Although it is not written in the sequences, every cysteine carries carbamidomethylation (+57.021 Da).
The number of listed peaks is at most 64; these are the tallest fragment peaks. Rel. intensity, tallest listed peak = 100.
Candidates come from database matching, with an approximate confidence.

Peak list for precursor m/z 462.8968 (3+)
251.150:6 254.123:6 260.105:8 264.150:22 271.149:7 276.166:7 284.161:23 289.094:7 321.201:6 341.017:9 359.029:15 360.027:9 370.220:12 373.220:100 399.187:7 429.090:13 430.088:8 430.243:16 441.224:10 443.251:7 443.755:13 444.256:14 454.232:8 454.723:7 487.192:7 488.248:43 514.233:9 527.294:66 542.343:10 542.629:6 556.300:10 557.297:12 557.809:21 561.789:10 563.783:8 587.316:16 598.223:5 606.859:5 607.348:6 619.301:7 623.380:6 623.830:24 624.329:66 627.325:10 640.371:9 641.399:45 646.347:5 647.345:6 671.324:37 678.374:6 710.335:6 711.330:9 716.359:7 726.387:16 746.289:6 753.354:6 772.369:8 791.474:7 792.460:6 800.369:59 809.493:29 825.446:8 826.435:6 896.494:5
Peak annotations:
b2-NH3+: 254.123
b2+: 271.149
y2+: 276.166
b3+: 370.220
y3+: 373.220
y4+: 488.248
b4+: 556.300
y5+: 587.316
b5+: 671.324
y6+: 716.359
a6+: 772.369
b6+: 800.369
Ranked matches:
- NRVWDEVDPTR (0.99)
Chemical formula: C59H91N19O20
Calculated monoisotopic mass: 1385.6688 Da
Precursor error: -0.1 ppm
Intensity explained: 32%
Bonds covered: 8 of 10
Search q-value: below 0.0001
Organism: Myxococcus xanthus

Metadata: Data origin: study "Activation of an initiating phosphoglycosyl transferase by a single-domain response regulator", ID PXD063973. Taxon: Myxococcus xanthus DK 1622. The study asks how the phosphorylated single-domain response regulator EpsW activates exopolysaccharide biosynthesis in Myxococcus xanthus. It compares whole-cell proteomes of an epsW deletion mutant and wild type, and uses MiniTurbo proximity labelling (mTurbo-EpsW versus an sfGFP-mTurbo control) in wild type, difE and difD difG mutant backgrounds to find EpsW interaction partners. Experimental condition: strain: DK1622 background; material: cells. Digest: trypsin. Mass spectrometer Orbitrap Exploris 480, fragmentation HCD.